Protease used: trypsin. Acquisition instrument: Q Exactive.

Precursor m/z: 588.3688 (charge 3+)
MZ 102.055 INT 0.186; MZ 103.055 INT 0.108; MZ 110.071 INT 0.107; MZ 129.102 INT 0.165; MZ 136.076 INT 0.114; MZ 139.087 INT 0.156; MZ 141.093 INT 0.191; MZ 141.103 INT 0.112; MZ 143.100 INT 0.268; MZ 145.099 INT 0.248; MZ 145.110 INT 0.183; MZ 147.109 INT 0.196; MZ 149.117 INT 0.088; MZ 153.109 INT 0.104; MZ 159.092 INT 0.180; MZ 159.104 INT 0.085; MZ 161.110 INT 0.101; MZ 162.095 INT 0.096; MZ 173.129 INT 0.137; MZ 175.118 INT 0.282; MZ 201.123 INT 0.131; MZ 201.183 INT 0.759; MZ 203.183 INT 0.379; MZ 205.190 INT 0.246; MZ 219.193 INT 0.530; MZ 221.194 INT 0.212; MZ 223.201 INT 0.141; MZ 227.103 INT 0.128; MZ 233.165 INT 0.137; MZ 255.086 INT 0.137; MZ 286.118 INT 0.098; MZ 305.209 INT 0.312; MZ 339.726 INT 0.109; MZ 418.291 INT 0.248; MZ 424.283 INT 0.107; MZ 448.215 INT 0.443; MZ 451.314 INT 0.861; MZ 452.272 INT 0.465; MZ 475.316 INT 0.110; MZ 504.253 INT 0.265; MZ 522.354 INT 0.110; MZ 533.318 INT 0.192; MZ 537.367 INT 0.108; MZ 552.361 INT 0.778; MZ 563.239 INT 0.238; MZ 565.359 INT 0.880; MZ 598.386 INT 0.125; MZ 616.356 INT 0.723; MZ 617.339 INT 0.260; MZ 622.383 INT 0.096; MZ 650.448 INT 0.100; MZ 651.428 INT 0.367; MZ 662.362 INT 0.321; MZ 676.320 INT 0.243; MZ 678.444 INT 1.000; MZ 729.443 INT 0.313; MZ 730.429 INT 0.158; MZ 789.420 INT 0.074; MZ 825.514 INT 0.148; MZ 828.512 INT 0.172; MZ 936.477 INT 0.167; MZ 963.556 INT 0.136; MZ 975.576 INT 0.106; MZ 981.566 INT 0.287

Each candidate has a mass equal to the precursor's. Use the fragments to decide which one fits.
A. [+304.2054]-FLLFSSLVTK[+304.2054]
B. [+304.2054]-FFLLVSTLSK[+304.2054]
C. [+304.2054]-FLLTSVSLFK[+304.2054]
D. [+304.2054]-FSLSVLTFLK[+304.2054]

(A)
Matches (b and y ions) = 7 for A, 4 for B, 5 for C and 2 for D.

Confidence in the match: near certain
Annotation: 305.209 = intact tag, 424.283 = a1, 451.314 = y1, 452.272 = b1, 537.367 = a2, 552.361 = y2, 565.359 = b2, 650.448 = a3, 651.428 = y3, 678.444 = b3, 825.514 = b4, 981.566 = b6-H2O